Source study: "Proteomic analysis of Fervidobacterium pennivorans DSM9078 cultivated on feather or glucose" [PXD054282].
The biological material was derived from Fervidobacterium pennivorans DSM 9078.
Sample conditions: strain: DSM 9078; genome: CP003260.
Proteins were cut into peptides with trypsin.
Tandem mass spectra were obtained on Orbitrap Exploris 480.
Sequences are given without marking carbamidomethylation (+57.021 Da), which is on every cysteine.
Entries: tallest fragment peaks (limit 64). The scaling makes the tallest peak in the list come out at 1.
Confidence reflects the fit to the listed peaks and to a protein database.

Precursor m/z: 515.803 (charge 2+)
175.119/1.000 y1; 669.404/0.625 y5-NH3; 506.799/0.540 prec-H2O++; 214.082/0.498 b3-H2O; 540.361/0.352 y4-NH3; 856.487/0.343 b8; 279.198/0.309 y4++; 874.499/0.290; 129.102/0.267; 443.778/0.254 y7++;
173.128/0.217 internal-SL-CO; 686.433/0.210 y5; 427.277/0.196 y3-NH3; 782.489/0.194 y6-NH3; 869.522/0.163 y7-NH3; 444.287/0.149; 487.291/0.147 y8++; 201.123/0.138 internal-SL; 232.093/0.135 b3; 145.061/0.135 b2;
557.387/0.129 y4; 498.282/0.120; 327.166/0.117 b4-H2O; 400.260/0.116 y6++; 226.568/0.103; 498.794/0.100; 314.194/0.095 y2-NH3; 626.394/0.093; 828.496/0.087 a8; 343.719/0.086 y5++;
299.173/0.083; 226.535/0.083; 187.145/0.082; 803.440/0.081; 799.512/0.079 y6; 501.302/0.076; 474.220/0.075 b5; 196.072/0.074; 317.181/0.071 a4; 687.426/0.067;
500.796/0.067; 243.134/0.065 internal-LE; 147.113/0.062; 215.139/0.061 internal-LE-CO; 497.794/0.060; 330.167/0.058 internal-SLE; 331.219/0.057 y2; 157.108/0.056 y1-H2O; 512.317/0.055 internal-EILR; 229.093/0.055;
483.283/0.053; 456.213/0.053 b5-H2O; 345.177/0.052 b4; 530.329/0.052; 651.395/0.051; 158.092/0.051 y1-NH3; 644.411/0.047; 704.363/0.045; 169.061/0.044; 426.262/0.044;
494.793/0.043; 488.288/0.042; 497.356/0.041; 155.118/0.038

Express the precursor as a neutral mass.
1029.591 Da, which is the difference m/z − 1.00728 multiplied by 2.

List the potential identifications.
GSSLEILRR
Match confidence: 0.99

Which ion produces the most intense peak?
The peak at m/z 175.119 is the ion y1, which here means the last residue (R), charge 1+.